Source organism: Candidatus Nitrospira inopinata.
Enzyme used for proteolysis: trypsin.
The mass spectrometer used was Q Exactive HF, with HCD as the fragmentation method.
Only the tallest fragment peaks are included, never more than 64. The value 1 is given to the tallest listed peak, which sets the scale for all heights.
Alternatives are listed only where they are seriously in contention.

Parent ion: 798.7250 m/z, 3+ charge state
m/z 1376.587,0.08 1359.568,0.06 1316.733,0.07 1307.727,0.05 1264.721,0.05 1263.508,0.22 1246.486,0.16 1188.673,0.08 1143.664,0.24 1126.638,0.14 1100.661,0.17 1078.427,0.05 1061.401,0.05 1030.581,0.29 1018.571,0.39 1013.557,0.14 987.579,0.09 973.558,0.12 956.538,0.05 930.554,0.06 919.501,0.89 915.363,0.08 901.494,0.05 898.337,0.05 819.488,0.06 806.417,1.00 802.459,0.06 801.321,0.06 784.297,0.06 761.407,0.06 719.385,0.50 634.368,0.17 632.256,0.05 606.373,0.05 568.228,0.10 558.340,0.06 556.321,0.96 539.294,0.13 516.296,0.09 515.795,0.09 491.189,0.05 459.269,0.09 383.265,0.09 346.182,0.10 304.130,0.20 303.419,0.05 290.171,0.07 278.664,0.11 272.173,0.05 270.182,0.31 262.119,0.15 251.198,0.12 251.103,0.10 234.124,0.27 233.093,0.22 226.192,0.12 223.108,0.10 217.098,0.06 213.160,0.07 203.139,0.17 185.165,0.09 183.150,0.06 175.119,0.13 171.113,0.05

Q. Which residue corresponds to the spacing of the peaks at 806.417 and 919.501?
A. They sit 113.084 apart, and that matches leucine or isoleucine (L/I) (residue mass 113.084).

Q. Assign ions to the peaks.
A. 175.119 -> y1 | 346.182 -> y3 | 459.269 -> y4 | 556.321 -> y5 | 278.664 -> y5²⁺ | 719.385 -> y6 | 806.417 -> y7 | 919.501 -> y8 | 1018.571 -> y9 | 1188.673 -> y11 | 1316.733 -> y13 | 262.119 -> b2 | 491.189 -> b5 | 801.321 -> b7 | 915.363 -> b8 | 1078.427 -> b9 | 1263.508 -> b12 | 1376.587 -> b13 | 539.294 -> y5-NH3 | 901.494 -> y8-H2O | 784.297 -> b7-NH3 | 898.337 -> b8-NH3 | 1061.401 -> b9-NH3 | 1246.486 -> b12-NH3 | 1359.568 -> b13-NH3 | 234.124 -> a2 | 171.113 -> int(GL) | 185.165 -> int(LV-CO) | 213.160 -> int(LV) | 223.108 -> int(SY-CO) | 233.093 -> int(SY-H2O) | 251.103 -> int(SY) | 270.182 -> int(GLV) | 383.265 -> int(GLVL)

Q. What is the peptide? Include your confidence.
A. NFGGDFYNYGAGLVLSYPLGNR
Confidence: confident
Lower-ranked matches: none in contention

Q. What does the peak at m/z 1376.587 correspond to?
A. The peak at m/z 1376.587 belongs to b13, i.e. the first 13 residues (NFGGDFYNYGAGL), charge 1+.

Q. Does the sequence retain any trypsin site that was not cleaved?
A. Missed sites: 0.